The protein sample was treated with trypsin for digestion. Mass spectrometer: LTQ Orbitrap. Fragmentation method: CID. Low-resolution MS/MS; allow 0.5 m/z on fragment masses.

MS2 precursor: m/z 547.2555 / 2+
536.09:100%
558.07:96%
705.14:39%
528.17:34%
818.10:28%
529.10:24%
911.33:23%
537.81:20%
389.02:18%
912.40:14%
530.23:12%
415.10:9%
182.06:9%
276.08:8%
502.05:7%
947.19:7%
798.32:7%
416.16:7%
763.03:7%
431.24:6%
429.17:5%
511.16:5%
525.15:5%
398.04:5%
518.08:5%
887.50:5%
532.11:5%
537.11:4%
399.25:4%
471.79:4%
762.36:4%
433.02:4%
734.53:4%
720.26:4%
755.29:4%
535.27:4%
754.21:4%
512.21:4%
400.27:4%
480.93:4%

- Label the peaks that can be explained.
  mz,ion
276.08,y2
389.02,y3
536.09,y4
429.17,b4
558.07,b5
705.14,b6
818.10,b7
947.19,b8
518.08,y4-18
537.81,p-18(2+)
537.11,y4 isotope

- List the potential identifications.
  ADELEFIEQ (prob. 95%)

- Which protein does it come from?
  Small ribosomal subunit protein uS3 (rps3, P15009, Halobacterium salinarum), residues 2 to 10.

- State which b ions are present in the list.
  b4, b5, b6, b7 and b8.

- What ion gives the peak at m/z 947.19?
  At m/z 947.19 the ion is b8, which denotes the first 8 residues (ADELEFIE), charge 1+.

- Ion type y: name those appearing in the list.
  y2, y3 and y4.